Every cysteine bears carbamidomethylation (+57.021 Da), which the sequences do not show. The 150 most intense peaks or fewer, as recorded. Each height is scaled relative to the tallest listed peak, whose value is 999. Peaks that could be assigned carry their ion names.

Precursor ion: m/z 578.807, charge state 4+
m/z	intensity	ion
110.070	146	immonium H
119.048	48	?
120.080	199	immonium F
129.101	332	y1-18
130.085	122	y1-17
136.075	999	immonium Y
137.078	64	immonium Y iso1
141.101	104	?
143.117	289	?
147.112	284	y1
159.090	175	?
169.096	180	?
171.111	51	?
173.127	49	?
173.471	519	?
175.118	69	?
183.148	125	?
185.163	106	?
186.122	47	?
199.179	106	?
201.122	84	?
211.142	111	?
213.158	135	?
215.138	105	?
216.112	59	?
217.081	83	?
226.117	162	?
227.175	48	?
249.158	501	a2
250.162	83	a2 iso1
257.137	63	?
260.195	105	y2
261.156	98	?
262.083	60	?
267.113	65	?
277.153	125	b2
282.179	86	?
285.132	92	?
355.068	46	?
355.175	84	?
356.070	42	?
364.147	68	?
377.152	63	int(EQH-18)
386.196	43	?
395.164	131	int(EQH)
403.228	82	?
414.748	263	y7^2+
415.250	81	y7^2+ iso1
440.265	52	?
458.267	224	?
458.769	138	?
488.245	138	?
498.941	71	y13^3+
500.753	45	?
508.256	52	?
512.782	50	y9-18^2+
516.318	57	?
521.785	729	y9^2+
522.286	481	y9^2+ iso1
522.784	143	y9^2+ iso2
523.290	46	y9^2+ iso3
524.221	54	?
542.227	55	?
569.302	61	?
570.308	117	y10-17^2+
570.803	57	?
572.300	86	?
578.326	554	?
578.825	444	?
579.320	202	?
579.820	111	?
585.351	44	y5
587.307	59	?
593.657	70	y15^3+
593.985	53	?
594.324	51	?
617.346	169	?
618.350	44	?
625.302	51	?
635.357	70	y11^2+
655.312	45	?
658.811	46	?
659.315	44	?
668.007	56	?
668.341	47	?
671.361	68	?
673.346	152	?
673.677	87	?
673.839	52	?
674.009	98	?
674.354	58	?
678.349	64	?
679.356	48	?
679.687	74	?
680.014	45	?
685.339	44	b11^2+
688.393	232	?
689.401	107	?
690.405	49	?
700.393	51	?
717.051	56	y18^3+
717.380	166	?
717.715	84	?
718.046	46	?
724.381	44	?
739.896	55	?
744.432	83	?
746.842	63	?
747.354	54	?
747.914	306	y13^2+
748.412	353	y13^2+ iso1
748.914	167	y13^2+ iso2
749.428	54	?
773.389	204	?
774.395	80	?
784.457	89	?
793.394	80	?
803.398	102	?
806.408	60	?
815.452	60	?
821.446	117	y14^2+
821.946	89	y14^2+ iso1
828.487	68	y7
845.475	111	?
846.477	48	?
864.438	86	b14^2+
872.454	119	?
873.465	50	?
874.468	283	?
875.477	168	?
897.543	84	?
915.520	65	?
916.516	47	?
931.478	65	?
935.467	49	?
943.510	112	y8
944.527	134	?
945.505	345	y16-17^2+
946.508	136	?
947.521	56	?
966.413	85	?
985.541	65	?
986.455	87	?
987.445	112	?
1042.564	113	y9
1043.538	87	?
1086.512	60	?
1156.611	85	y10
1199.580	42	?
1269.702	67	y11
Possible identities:
#1 YLEQHFPQLNVDSRPEVLK (confidence 0.99)
Chemical formula: C105H162N28O31 | Calculated monoisotopic mass: 2311.1961 Da | Bonds covered: 13 of 18 | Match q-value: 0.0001 | Measured neutral mass: 2311.199 Da | Order not fixed by the main ion series: E3-Q4, P7-Q8, S13-R14, P15-V17
Likely interfering peptide: IPAWATIAANK (2+), giving b2 211.142, y2 261.156, b3 282.179, y4 403.228, y7 688.393, y8 874.468

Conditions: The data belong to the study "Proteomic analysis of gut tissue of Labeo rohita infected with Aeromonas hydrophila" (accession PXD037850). Taxon: Labeo rohita. Recorded for this sample: material: intestine tissue; treatment: vehicle (PBS injection); time: 48 hours post infection. Enzymatic digestion was performed using trypsin. Which instrument and fragmentation? Orbitrap Fusion and HCD.